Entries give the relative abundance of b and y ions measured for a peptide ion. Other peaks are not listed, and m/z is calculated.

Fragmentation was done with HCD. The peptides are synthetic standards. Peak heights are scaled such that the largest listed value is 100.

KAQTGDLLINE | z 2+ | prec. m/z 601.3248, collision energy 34
mz[148.0604] = 30 "y1"
mz[200.1394] = 4 "b2"
mz[262.1034] = 100 "y2"
mz[301.1506] = 2 "b6^2"
mz[328.1979] = 9 "b3"
mz[357.6927] = 2 "b7^2"
mz[375.1874] = 10 "y3"
mz[414.2347] = 2 "b8^2"
mz[429.2456] = 4 "b4"
mz[470.7767] = 1 "b9^2"
mz[486.2671] = 4 "b5"
mz[488.2715] = 1 "y4"
mz[601.2940] = 26 "b6"
mz[714.3781] = 55 "b7"
mz[827.4622] = 95 "b8"
mz[940.5462] = 29 "b9"
mz[1054.5891] = 3 "b10"

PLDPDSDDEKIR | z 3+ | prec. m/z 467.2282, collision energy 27
mz[175.1190] = 7 "y1"
mz[208.6526] = 1 "y3^2"
mz[211.1441] = 11 "b2"
mz[273.1739] = 6 "y4^2"
mz[288.2030] = 5 "y2"
mz[326.1711] = 18 "b3"
mz[330.6874] = 6 "y5^2"
mz[388.2009] = 2 "y6^2"
mz[416.2980] = 5 "y3"
mz[423.2238] = 2 "b4"
mz[431.7169] = 13 "y7^2"
mz[489.2303] = 6 "y8^2"
mz[537.7567] = 100 "y9^2"
mz[538.2507] = 50 "b5"
mz[545.3406] = 5 "y4"
mz[595.2702] = 47 "y10^2"
mz[613.2828] = 1 "b11^2"
mz[625.2828] = 2 "b6"
mz[651.8123] = 13 "y11^2"
mz[660.3675] = 6 "y5"
mz[740.3098] = 2 "b7"
mz[775.3945] = 4 "y6"
mz[855.3367] = 4 "b8"
mz[862.4265] = 9 "y7"
mz[977.4534] = 8 "y8"
mz[1074.5062] = 3 "y9"

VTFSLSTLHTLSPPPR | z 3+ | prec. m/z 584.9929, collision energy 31
mz[175.1190] = 4 "y1"
mz[201.1234] = 43 "b2"
mz[233.6423] = 1 "y4^2"
mz[272.1717] = 3 "y2"
mz[277.1583] = 1 "y5^2"
mz[348.1918] = 3 "b3"
mz[369.2245] = 7 "y3"
mz[435.2238] = 5 "b4"
mz[452.7536] = 16 "y8^2"
mz[466.2773] = 54 "y4"
mz[509.2956] = 4 "y9^2"
mz[553.3093] = 37 "y5"
mz[559.8195] = 9 "y10^2"
mz[603.3355] = 36 "y11^2"
mz[635.3399] = 3 "b6"
mz[659.8775] = 35 "y12^2"
mz[666.3933] = 21 "y6"
mz[703.3936] = 75 "y13^2"
mz[741.4036] = 3 "b14^2"
mz[767.4410] = 38 "y7"
mz[776.9277] = 100 "y14^2"
mz[827.4516] = 40 "y15^2"
mz[904.4999] = 38 "y8"
mz[1017.5840] = 9 "y9"
mz[1087.5782] = 7 "b10"
mz[1118.6317] = 5 "y10"
mz[1205.6637] = 8 "y11"
mz[1318.7478] = 1 "y12"